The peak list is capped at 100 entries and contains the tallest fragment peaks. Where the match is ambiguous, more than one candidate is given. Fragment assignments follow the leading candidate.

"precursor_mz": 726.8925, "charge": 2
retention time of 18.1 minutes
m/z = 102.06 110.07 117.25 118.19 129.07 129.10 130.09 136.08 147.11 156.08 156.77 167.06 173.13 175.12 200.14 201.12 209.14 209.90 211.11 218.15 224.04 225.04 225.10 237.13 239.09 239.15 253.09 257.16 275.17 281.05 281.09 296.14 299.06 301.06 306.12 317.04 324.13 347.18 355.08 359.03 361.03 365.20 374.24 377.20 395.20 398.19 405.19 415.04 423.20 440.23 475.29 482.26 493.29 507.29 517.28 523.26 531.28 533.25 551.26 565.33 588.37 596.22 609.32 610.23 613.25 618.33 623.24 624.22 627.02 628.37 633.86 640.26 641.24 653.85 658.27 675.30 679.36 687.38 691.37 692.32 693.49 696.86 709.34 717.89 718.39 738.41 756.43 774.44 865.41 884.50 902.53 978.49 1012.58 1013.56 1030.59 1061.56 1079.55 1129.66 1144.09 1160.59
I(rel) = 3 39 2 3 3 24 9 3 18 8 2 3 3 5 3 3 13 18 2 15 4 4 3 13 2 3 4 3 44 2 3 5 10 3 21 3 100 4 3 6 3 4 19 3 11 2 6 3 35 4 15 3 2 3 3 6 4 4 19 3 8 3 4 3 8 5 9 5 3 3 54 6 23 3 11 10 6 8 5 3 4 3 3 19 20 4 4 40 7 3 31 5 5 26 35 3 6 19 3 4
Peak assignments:
mz,ion
147.11,y1+
218.15,y2+
275.17,y3+
374.24,y4+
475.29,y5+
588.37,y6+
774.44,y8+
902.53,y9+
1030.59,y10+
1129.66,y11+
565.33,y11++
633.86,y12++
691.37,y13++
324.13,b3+
423.20,b4+
551.26,b5+
679.36,b6+
865.41,b8+
978.49,b9+
1079.55,b10+
618.33,b12++
653.85,b13++
129.10,y1-H2O+
130.09,y1-NH3+
200.14,y2-H2O+
201.12,y2-NH3+
257.16,y3-H2O+
756.43,y8-H2O+
1012.58,y10-H2O+
1013.56,y10-NH3+
507.29,y10-NH3++
306.12,b3-H2O+
405.19,b4-H2O+
533.25,b5-H2O+
609.32,b12-H2O++
296.14,a3+
395.20,a4+
523.26,a5+
717.89,precursor-H2O++
718.39,precursor-NH3++
129.07,internal GA
209.14,internal HV-CO
225.10,internal DH-CO
237.13,internal HV
253.09,internal DH
365.20,internal HVQ
493.29,internal HVQK
102.06,immonium E
110.07,immonium H
Peptide call: ADHVQKGEITVGAK, probability 99%
Mods: none; Monoisotopic mass: 1451.7732 Da; Precursor mass error: -1.9 ppm; Matched intensity: 75%; Residues the ladder does not order: G7-E8

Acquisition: Protease: trypsin. Tandem mass spectra were obtained on Q Exactive HF.